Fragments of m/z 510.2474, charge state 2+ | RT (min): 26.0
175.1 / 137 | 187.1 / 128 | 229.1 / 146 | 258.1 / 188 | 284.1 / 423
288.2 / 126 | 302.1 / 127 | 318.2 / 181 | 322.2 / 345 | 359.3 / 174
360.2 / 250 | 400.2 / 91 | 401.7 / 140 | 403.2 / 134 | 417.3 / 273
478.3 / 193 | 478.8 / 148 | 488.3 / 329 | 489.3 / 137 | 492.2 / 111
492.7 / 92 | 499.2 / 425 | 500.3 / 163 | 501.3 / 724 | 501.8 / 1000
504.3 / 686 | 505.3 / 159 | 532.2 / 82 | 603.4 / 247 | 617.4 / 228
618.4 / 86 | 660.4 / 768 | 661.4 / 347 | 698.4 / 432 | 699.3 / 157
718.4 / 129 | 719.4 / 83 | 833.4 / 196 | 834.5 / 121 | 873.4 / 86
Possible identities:
* GGNMGVSVNGK - 0.99
Modified residues: none
Matched intensity: 47%
Bond coverage: 7 of 10
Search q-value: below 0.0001
Protein: Chalcone isomerase domain-containing protein (AB1Y20_022350, A0AB34JJA0)
Protein's organism: Prymnesium parvum
Precursor neutral mass: 1018.480 Da
Residues the ladder does not order: G1-N3, N9-G10
Explained peaks: y2-NH3 187.1; b3 229.1; y3 318.2; b4 360.2; b5-NH3 400.2; y4 417.3; b6-NH3 499.2; b6-NH3 iso1 500.3; parent-H2O(2+) 501.3; y5 504.3; y5 iso1 505.3; y6 603.4; y7 660.4; y7 iso1 661.4; b10 873.4

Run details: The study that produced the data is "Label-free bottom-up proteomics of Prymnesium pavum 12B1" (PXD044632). Sample species: Prymnesium parvum. Experimental condition: strain: 12B1; material: lyophilized cell pellet; extract: tryptic peptides (urea/SDS lysate). Proteolysis was carried out with trypsin. Mass spectrometer Orbitrap Fusion, fragmentation CID. Fragment tolerance: 0.5 m/z.